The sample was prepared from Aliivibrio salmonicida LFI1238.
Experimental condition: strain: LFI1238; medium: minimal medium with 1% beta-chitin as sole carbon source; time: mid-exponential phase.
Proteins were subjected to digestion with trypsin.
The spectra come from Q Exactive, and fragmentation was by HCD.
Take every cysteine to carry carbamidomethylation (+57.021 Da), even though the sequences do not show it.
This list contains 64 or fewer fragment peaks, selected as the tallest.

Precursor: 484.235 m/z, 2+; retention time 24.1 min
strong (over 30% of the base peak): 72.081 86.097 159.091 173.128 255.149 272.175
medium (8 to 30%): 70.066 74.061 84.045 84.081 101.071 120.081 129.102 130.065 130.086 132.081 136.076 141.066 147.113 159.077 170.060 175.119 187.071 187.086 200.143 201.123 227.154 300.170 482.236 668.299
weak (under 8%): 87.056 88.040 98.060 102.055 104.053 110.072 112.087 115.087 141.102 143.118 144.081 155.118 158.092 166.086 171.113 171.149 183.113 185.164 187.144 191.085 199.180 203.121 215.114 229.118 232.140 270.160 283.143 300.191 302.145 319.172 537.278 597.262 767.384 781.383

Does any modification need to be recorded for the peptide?
No, nothing to report.

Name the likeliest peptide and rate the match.
WLADYSGR
Probability correct: 99%

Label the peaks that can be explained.
86.097 imm(L/I), 88.040 imm(D), 112.087 imm(R-NH3), 136.076 imm(Y), 158.092 y1-NH3, 159.091 imm(W), 175.119 y1, 215.114 y2-NH3, 232.140 y2, 272.175 a2, 300.170 b2, 302.145 y3-NH3, 319.172 y3, 482.236 y4, 597.262 y5, 668.299 y6, 781.383 y7

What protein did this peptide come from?
Exported protein (VSAL_I0883, B6EHY9), residues 597 to 604.

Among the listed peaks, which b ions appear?
b2.